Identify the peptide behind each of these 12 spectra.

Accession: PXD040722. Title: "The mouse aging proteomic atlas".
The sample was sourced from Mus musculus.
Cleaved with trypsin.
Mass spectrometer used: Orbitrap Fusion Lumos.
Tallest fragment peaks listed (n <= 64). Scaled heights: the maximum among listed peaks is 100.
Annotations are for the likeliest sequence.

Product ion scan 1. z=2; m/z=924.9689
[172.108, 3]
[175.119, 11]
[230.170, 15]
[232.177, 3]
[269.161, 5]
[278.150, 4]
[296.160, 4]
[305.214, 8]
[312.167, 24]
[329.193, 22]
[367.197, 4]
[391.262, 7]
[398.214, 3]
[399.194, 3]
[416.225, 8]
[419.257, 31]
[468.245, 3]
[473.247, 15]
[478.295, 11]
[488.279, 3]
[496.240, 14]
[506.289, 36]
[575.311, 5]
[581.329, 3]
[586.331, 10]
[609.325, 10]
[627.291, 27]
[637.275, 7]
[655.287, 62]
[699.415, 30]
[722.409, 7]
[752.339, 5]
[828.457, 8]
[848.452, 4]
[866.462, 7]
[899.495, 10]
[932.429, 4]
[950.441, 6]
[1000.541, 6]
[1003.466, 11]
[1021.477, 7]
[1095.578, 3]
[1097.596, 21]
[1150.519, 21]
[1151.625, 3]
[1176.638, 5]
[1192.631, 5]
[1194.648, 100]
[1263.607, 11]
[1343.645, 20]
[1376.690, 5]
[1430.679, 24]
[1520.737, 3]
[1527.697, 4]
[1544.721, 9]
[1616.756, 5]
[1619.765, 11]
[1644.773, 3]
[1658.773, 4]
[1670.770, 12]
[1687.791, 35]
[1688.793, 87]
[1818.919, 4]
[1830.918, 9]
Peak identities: y1 at 175.119; y3 at 329.193; y4 at 416.225; y5 at 473.247; y6 at 586.331; y7 at 699.415; y8 at 828.457; y9 at 899.495; y10 at 1000.541; y11 at 1097.596; y12 at 1194.648; y13 at 1343.645; y14 at 1430.679; b1 at 419.257; b2 at 506.289; b3 at 655.287; b4 at 752.339; b6 at 950.441; b7 at 1021.477; b8 at 1150.519; b9 at 1263.607; b10 at 1376.690; b12 at 1520.737; y3-NH3 at 312.167; y4-H2O at 398.214; y4-NH3 at 399.194; y12-H2O at 1176.638; b2-H2O at 488.279; b3-H2O at 637.275; b6-H2O at 932.429; b7-H2O at 1003.466; a1 at 391.262; a2 at 478.295; a3 at 627.291; int(PPT-H2O) at 278.150; int(PPT) at 296.160; int(PPTA) at 367.197; int(PPTAE) at 496.240; int(PPTAEL) at 609.325; whole tag at 305.214
Candidates, best first: {"[+304.2071]-NSC[+45.9877]PPTAELLGSPGR": "strong"}
Organism: Mus musculus

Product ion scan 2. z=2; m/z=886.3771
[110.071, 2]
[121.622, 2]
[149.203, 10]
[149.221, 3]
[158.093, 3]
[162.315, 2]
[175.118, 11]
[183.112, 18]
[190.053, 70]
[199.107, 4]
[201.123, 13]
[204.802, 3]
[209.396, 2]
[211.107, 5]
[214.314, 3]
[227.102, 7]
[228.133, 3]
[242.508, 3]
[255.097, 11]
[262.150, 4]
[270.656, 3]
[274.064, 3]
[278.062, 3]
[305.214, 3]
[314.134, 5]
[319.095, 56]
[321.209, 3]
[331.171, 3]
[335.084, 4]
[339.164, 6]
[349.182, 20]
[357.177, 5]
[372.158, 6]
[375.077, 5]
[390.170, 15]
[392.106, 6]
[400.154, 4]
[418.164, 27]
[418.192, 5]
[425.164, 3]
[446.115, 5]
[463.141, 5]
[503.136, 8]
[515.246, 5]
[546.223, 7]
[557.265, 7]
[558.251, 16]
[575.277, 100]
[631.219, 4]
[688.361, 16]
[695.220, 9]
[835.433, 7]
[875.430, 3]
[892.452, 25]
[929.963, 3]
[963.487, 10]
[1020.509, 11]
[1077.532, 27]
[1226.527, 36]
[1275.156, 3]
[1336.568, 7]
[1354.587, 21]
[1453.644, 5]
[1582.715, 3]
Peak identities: y1 at 175.118; y2 at 262.150; y3 at 349.182; y5 at 575.277; y6 at 688.361; y7 at 835.433; y8 at 892.452; y9 at 963.487; y10 at 1020.509; y11 at 1077.532; y12 at 1226.527; y13 at 1354.587; y14 at 1453.644; b1 at 190.053; b2 at 319.095; b3 at 418.164; b4 at 546.223; b5 at 695.220; y1-NH3 at 158.093; y3-H2O at 331.171; y5-H2O at 557.265; y5-NH3 at 558.251; y8-NH3 at 875.430; y13-H2O at 1336.568; b2-CH4SO at 255.097; b3-H2O at 400.154; b5-CH4SO at 631.219; a3 at 390.170; int(PE-CO) at 199.107; int(PE) at 227.102; int(VQ) at 228.133; int(QC[+45.9877]) at 278.062; int(PES) at 314.134; int(QC[+45.9877]G) at 335.084; int(EVQ-H2O) at 339.164; int(EVQ) at 357.177; int(QC[+45.9877]GG) at 392.106
Candidates, best first: {"[+42.0106]-M[+15.9949]EVQC[+45.9877]GGAGFIPESSR": "strong"}
Organism: Mus musculus

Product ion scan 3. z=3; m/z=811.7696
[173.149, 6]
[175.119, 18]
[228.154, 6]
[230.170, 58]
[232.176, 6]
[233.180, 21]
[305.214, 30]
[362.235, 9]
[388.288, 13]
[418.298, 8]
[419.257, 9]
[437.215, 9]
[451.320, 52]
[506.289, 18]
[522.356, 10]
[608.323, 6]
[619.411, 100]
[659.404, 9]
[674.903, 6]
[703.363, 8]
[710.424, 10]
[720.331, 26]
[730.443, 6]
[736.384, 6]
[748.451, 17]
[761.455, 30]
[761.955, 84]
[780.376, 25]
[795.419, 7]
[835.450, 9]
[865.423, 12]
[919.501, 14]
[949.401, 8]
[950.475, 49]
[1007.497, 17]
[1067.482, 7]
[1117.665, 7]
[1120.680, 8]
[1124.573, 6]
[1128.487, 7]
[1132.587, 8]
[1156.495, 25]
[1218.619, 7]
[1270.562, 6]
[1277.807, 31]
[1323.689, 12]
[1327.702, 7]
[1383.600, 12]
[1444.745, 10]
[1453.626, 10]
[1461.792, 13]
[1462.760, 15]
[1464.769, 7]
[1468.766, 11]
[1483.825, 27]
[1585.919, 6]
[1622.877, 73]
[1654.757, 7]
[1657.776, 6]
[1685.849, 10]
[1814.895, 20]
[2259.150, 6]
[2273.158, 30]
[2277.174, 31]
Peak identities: y1 at 451.320; y2 at 522.356; y3 at 619.411; y4 at 748.451; y6 at 1277.807; y8 at 1483.825; b1 at 362.235; b2 at 419.257; b3 at 506.289; b6 at 835.450; b7 at 950.475; b8 at 1007.497; b9 at 1156.495; b11 at 1685.849; b12 at 1814.895; y4-H2O at 730.443; int(PK[+304.2071]E) at 659.404; int(GC[+45.9877]PK[+304.2071]) at 736.384; whole tag at 305.214
Candidates, best first: {"[+304.2071]-GGSLESDGC[+45.9877]PK[+304.2071]EPAK[+304.2071]": "strong"}
Organism: Mus musculus

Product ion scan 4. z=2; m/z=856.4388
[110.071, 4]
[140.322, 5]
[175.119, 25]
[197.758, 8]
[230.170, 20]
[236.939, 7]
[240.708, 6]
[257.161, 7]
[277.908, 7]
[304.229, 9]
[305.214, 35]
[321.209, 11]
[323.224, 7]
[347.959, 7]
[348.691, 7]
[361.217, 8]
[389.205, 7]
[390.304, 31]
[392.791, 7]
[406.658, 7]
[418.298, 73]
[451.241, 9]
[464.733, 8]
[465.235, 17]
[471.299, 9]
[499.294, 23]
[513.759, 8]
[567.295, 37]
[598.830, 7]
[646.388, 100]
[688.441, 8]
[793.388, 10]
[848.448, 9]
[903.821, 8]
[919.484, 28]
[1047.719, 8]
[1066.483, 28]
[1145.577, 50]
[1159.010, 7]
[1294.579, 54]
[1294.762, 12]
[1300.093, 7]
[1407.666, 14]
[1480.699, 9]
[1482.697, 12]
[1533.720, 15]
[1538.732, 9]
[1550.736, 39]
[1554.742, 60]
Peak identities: y1 at 175.119; y3 at 361.217; y6 at 646.388; y8 at 848.448; y9 at 919.484; y11 at 1145.577; y12 at 1294.579; b1 at 418.298; b2 at 567.295; b4 at 793.388; b7 at 1066.483; y2-NH3 at 257.161; y9-H2O(2+) at 451.241; a1 at 390.304; whole tag at 305.214
Candidates, best first: {"[+304.2071]-LC[+45.9877]PEASDIATSVR": "strong"}
Organism: Mus musculus

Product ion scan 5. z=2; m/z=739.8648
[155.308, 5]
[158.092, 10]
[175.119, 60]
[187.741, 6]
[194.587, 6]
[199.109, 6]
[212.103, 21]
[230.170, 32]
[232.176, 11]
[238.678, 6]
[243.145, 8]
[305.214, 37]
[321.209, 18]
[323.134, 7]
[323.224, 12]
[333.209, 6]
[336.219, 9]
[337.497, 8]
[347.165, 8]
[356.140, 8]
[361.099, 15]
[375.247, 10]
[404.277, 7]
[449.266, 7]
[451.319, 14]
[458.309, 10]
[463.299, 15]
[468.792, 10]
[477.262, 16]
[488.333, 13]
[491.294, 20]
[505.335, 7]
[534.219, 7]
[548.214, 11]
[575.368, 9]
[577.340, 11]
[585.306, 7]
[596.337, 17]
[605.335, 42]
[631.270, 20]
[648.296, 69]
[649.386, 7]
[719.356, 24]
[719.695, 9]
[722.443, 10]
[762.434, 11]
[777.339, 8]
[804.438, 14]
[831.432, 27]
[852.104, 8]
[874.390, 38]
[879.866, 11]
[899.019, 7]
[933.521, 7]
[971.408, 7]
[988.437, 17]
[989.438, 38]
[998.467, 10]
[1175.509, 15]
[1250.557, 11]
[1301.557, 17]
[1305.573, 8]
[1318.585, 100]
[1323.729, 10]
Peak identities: y1 at 175.119; y5 at 648.296; y6 at 777.339; y7 at 874.390; y8 at 988.437; b1 at 491.294; b2 at 605.335; b4 at 831.432; y1-NH3 at 158.092; y4-NH3 at 534.219; y5-NH3 at 631.270; y8-NH3 at 971.408; a1 at 463.299; a2 at 577.340; int(PNC[+45.9877]) at 361.099; whole tag at 305.214
Candidates, best first: {"[+304.2071]-WNPEPNC[+45.9877]IR": "strong"}
Organism: Mus musculus

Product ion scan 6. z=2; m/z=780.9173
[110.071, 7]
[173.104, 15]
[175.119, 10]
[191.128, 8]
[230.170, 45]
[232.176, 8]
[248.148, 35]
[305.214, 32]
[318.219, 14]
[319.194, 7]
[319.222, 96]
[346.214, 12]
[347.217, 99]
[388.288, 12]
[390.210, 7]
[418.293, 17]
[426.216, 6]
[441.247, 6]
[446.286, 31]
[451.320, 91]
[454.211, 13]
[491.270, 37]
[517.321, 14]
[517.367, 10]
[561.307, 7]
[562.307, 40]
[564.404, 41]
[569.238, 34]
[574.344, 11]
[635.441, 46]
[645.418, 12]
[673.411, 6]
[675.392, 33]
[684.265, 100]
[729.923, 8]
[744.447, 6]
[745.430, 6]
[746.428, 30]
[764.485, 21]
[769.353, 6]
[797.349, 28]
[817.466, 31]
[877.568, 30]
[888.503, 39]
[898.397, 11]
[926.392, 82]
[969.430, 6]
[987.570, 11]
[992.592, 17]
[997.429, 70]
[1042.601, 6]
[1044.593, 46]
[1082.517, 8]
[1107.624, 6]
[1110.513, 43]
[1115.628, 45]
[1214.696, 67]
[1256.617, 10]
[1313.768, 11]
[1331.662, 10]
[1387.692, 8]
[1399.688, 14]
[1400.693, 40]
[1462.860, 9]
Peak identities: y1 at 451.320; y2 at 564.404; y3 at 635.441; y4 at 764.485; y5 at 877.568; y6 at 992.592; y7 at 1107.624; b1 at 454.211; b2 at 569.238; b3 at 684.265; b4 at 797.349; b5 at 926.392; b6 at 997.429; b7 at 1110.513; a1 at 426.216; a4 at 769.353; a5 at 898.397; a6 at 969.430; a7 at 1082.517; whole tag at 305.214
Candidates, best first: {"[+304.2071]-C[+45.9877]DDLEALK[+304.2071]": "strong"}
Organism: Mus musculus

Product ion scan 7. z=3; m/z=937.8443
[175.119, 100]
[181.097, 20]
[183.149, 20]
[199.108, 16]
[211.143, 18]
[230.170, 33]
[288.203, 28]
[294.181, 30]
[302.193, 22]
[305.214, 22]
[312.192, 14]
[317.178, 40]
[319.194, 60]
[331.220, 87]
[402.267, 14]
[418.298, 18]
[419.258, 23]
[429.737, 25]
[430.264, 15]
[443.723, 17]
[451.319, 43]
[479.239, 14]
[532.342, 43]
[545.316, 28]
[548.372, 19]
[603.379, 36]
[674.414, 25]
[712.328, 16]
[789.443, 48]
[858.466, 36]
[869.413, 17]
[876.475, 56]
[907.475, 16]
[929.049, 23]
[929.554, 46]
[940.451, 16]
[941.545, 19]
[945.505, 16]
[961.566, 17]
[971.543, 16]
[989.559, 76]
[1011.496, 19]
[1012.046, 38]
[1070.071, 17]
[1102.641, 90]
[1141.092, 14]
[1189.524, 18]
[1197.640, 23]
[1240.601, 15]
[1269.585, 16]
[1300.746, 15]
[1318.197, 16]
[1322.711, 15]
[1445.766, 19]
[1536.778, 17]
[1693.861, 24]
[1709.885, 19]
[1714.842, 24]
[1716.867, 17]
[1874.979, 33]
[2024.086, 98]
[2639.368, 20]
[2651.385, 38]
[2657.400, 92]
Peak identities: y1 at 175.119; y2 at 331.220; y4 at 545.316; y7(2+) at 443.723; y8(2+) at 479.239; y15 at 1709.885; y18(2+) at 1012.046; b1 at 419.258; b2 at 532.342; b3 at 603.379; b4 at 674.414; b5 at 789.443; b6 at 876.475; b7 at 989.559; b8 at 1102.641; b10 at 1300.746; y7-NH3 at 869.413; y8-NH3 at 940.451; b6-H2O at 858.466; b7-H2O at 971.543; a7 at 961.566; int(PT-H2O) at 181.097; int(LP-CO) at 183.149; int(PT) at 199.108; int(LP) at 211.143; int(LPT-H2O) at 294.181; int(LPT) at 312.192; int(PEDVDR) at 712.328; whole tag at 305.214
Candidates, best first: {"(tmtpro)-NLAADSLLPTLLEQAAPEDVDRR": "very strong"}
PTMs: a TMTpro tag on the N-terminus | Molecular formula: C115[13C]7H204N32[15N]2O41 | Intensity explained: 50% | Bond coverage: 14 of 22 | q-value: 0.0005

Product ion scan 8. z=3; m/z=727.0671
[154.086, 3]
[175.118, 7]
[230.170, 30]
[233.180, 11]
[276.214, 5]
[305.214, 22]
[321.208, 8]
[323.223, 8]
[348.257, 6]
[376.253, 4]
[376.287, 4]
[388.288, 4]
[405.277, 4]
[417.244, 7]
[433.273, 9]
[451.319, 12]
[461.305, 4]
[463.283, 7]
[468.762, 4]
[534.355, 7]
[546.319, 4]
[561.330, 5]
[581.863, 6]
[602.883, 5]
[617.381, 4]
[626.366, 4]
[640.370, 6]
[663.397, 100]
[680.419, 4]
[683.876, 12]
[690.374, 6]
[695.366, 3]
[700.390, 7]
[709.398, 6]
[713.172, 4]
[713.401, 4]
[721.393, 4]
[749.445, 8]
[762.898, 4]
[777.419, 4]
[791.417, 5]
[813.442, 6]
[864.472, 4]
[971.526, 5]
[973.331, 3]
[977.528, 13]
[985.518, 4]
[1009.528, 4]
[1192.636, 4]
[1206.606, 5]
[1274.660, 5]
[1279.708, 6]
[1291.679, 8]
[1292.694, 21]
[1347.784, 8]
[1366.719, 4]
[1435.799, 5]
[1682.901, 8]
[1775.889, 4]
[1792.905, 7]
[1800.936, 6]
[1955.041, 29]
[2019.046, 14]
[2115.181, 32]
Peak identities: y1 at 451.319; y4 at 813.442; b1 at 433.273; b2 at 561.330; b3 at 690.374; b5(2+) at 626.366; b6(2+) at 683.876; b8(2+) at 791.417; y2-CH4SO at 534.355; y4-CH4SO at 749.445; y5-CH4SO at 864.472; a1 at 405.277; precursor-NH3(3+) at 721.393; whole tag at 305.214
Candidates, best first: {"(tmtpro)-QQEEK(tmtpro)DSQM(ox)K(tmtpro)": "strong"}
PTMs: a TMTpro tag on the N-terminus, a TMTpro tag on K5, oxidation on M9 and a TMTpro tag on K10 | Molecular formula: C73[13C]21H158N18[15N]6O31S | Intensity explained: 19% | Bond coverage: 7 of 9 | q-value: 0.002 | Organism: Mus musculus

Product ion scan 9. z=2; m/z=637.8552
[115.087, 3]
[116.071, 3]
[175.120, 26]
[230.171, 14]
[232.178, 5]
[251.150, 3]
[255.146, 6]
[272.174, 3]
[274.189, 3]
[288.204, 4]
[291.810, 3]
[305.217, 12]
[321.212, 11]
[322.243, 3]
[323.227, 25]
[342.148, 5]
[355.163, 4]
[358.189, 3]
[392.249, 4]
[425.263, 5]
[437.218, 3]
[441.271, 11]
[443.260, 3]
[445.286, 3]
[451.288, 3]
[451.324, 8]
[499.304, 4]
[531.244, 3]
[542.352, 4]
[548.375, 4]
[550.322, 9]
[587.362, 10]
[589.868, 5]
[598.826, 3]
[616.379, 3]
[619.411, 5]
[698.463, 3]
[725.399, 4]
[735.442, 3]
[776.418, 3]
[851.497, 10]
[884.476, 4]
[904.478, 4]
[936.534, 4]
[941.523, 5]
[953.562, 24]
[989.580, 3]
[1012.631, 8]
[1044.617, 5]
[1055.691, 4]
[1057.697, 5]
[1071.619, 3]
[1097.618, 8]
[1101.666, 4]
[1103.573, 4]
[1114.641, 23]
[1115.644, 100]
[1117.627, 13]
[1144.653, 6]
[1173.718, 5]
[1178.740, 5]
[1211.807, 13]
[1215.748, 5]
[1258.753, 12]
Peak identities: y1 at 175.120; y2 at 272.174; y4 at 499.304; y6 at 725.399; b1 at 392.249; b3 at 550.322; b5 at 776.418; b6 at 904.478; y2-NH3 at 255.146; a2 at 451.288; whole tag at 305.217
Candidates, best first: {"(tmtpro)-SSAPEQVPR": "strong"}
PTMs: a TMTpro tag on the N-terminus | Molecular formula: C48[13C]7H92N14[15N]2O18 | Intensity explained: 15% | Bond coverage: 6 of 8 | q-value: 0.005 | Organism: Mus musculus

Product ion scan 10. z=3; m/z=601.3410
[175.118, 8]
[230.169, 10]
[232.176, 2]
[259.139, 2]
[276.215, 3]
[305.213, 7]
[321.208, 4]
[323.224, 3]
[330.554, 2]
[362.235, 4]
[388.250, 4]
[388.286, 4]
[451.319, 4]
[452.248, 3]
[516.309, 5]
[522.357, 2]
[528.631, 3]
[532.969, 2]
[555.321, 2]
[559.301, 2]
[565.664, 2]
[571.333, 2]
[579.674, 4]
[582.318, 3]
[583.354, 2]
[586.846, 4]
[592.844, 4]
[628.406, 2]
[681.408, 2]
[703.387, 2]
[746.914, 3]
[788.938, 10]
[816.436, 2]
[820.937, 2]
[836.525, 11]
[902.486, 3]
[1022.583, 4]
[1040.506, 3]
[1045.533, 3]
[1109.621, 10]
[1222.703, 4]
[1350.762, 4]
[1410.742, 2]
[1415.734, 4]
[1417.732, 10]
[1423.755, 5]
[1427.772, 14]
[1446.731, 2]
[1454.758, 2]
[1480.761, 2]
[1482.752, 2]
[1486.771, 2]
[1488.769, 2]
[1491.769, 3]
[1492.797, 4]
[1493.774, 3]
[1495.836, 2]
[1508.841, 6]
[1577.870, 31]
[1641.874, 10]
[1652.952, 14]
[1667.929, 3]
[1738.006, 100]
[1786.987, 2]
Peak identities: y1 at 175.118; y5 at 836.525; y7 at 1022.583; y8 at 1109.621; y9 at 1222.703; y10 at 1350.762; b1 at 452.248; y2-NH3 at 259.139; b2-CH4SO at 516.309; b6-CH4SO at 902.486; b9-H2O at 1508.841; whole tag at 305.213
Candidates, best first: {"(tmtpro)-M(ox)QLSGEGAK(tmtpro)TR": "strong"}
PTMs: a TMTpro tag on the N-terminus, oxidation on M1 and a TMTpro tag on K9 | Molecular formula: C63[13C]14H134N18[15N]4O24S | Intensity explained: 17% | Bond coverage: 6 of 10 | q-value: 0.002 | Organism: Mus musculus

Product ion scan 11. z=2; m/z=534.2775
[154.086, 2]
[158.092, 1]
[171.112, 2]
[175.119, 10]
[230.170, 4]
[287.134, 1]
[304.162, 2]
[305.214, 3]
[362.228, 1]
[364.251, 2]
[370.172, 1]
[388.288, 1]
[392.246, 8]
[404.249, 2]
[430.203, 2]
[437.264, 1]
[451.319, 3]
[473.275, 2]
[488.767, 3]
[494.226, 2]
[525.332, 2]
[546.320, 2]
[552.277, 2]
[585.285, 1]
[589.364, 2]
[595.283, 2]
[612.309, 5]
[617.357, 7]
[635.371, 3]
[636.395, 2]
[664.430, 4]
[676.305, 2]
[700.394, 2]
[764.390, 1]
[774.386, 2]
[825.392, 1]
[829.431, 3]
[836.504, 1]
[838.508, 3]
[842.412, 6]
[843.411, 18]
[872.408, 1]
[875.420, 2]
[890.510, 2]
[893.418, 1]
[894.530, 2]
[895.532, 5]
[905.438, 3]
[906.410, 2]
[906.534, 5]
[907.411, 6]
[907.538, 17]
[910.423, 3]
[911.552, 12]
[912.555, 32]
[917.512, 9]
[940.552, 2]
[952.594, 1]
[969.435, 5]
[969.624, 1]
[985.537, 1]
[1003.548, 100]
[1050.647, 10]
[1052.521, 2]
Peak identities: y1 at 175.119; y2 at 304.162; y6 at 676.305; b1 at 392.246; b3 at 546.320; b4 at 617.357; b5 at 764.390; y1-NH3 at 158.092; y2-NH3 at 287.134; y6-CH4SO at 612.309; b5-CH4SO at 700.394; b6-CH4SO at 829.431; b6-H2O at 875.420; a1 at 364.251; a4 at 589.364; whole tag at 305.214
Candidates, best first: {"(tmtpro)-SPGAM(ox)ER": "strong"}
PTMs: a TMTpro tag on the N-terminus and oxidation on M5 | Molecular formula: C37[13C]7H75N11[15N]2O15S | Intensity explained: 15% | Bond coverage: 5 of 6 | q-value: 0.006 | Organism: Mus musculus

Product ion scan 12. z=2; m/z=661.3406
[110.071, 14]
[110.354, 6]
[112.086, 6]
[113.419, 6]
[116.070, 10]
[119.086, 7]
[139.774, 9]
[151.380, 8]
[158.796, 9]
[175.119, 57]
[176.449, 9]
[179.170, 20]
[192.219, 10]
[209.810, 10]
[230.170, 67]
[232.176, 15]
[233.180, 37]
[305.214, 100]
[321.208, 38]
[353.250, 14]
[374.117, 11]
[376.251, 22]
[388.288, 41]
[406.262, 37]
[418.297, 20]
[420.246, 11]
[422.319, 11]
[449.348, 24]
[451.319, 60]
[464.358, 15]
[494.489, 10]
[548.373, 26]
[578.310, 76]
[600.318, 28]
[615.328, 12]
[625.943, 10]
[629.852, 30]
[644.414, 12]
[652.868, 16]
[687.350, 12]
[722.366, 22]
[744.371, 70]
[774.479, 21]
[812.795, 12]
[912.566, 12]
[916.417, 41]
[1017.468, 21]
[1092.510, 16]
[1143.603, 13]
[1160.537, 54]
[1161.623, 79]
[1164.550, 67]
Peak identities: y1 at 451.319; y2 at 600.318; y3 at 687.350; y4 at 744.371; y6 at 916.417; b1 at 406.262; b3 at 578.310; b5 at 722.366; whole tag at 305.214
Candidates, best first: {"[+304.2071]-TGDGSC[+45.9877]K[+304.2071]": "strong"}
Organism: Mus musculus